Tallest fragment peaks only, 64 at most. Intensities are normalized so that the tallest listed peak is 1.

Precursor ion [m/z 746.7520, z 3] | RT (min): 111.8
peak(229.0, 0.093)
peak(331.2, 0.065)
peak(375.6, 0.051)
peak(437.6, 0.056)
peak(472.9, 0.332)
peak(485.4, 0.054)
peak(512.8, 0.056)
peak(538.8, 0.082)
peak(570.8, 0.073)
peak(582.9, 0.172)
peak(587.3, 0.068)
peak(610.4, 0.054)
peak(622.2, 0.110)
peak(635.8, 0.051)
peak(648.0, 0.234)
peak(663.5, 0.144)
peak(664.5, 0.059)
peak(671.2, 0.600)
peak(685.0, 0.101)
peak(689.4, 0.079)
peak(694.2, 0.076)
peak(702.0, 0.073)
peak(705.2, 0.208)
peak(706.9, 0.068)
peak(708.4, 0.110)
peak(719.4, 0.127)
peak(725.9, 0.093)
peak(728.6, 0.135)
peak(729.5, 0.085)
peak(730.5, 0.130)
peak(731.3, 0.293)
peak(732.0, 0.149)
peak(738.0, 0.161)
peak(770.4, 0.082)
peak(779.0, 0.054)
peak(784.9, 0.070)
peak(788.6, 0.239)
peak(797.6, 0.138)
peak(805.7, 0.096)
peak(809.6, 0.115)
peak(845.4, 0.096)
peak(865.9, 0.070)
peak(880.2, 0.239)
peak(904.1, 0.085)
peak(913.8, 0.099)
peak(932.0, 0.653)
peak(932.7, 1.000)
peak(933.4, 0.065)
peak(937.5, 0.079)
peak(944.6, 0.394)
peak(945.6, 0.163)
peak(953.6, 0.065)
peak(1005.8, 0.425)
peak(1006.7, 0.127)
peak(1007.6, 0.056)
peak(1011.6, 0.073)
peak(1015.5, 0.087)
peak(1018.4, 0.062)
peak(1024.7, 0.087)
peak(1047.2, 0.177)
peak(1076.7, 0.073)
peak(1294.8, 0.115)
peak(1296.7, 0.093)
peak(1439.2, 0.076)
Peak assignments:
944.6	y9
472.9	y9(2+)
932.0	y17(2+)
1005.8	y18(2+) +F
671.2	y18(3+)
913.8	b8
1294.8	b11 +HLM
648.0	b11(2+)
788.6	b14(2+) +PAL
845.4	b15(2+) +L
937.5	b17(2+) +AN
663.5	y6 or y12(2+)
945.6	y9+i
Ranked matches:
1) DIFPIDVLHLMPALLANFAK	99%
Elemental formula: C107H168N24O26S; Theoretical neutral mass: 2237.2282 Da; Error: +2.7 ppm; Bond coverage: 7 of 19; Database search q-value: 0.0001; Protein match: Uncharacterized protein (Tb09.160.3220, Q38F80); Residues: 1036-1055; Measured neutral mass: 2237.234 Da; Order taken from the database: D1-I2, P4-L8, H9-M11, P12-L14, A16-N17, F18-K20

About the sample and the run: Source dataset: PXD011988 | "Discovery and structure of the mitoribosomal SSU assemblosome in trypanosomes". This sample is of Trypanosoma brucei brucei TREU927 origin. Conditions of this sample: strain: TREU927; material: affinity-purified mitoribosomal small subunit assembly intermediate. Proteolysis: trypsin. Instrument for these spectra: LTQ Orbitrap Elite. Fragment masses are of low resolution, good to about 0.5 m/z.